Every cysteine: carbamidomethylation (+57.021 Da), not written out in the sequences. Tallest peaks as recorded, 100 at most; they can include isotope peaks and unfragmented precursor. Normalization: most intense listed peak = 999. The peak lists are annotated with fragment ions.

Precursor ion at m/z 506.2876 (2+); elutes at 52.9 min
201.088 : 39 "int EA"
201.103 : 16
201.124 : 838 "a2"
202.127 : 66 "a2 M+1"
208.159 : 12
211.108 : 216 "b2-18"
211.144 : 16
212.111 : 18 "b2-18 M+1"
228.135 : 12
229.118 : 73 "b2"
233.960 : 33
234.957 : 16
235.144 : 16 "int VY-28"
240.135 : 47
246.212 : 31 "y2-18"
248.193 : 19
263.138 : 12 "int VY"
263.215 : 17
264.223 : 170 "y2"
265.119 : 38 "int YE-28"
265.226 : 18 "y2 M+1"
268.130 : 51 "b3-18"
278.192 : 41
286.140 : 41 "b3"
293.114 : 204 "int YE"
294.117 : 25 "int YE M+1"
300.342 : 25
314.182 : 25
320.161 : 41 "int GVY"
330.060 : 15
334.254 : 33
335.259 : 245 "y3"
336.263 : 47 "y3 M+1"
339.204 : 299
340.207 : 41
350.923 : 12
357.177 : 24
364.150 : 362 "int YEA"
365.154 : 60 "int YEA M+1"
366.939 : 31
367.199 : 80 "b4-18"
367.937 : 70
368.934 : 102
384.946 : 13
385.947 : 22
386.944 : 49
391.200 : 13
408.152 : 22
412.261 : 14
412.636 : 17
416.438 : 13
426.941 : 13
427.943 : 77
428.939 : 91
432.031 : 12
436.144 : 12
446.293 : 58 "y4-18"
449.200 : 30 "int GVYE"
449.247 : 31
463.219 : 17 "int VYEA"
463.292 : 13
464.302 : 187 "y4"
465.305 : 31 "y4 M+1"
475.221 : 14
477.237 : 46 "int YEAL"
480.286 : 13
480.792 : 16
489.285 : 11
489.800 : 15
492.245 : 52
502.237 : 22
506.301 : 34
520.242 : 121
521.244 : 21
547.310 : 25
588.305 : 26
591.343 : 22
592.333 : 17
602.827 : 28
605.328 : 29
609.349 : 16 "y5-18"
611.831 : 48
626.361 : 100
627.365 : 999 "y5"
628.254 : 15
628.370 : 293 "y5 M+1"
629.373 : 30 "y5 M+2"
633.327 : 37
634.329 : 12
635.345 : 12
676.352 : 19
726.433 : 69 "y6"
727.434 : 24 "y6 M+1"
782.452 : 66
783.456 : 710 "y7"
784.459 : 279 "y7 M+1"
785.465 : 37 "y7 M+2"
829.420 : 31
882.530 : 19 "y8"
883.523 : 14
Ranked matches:
1) EVGVYEALK(+4.03), very strong, 99%
Mods: a SILAC label on K9; Formula: C46H70[2H]4N10O15; Calculated monoisotopic mass: 1010.5586 Da; Precursor error: +2.0 ppm; Share of listed intensity explained: 72%; Backbone bonds with an ion: 7 of 8; Taxon: Homo sapiens; Measured neutral mass: 1010.561 Da

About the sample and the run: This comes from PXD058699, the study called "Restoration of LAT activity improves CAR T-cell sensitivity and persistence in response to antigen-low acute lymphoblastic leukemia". The analysed material came from Homo sapiens. Conditions of this sample: strain: Jurkat (CD22BBz CAR clone) co-incubated with NALM6; material: cells; time: 15 min co-incubation; extract: phosphopeptides (TiO2 and Fe-NTA enrichment); fraction: high pH fraction 6. Protein cleavage by trypsin. Acquisition details: instrument Q Exactive HF-X, fragmentation HCD.